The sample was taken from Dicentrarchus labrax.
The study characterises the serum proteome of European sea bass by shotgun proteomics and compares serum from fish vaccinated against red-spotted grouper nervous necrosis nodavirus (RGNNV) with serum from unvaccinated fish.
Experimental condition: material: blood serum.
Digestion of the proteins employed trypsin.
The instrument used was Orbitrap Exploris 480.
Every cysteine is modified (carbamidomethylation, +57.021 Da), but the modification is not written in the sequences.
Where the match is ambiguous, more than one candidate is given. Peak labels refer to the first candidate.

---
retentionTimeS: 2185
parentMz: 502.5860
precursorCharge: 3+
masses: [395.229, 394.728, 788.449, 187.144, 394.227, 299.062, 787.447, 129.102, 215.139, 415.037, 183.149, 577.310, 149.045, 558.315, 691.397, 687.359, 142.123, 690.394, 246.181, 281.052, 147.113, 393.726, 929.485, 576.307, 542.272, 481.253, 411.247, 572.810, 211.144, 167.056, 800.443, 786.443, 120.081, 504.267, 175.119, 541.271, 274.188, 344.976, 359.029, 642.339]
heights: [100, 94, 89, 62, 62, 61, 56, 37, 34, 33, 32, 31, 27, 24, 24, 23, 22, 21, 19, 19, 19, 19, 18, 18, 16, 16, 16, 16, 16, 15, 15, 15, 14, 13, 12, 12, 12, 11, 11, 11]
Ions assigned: {"y1 +R": 175.119, "y2 +V": 274.188, "y3 +H": 411.247, "y4 +F": 558.315, "y5 +E": 687.359, "y6 +I": 800.443, "y7 +E": 929.485, "y9^2 +SK": 572.810, "parent-64^3": 481.253, "F immonium": 120.081}
Plausible peptides:
#1 M(+15.99)DVSKEIEFHVR, probability 0.99
Chemical formula: C65H104N18O21S | Calculated mass: 1504.7344 Da | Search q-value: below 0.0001 | Protein match: Inter-alpha-trypsin inhibitor heavy chain 3b, tandem duplicate 1 (LOC127372346, A0A8P4KPX1) | Organism: Dicentrarchus labrax | Neutral mass: 1504.736 Da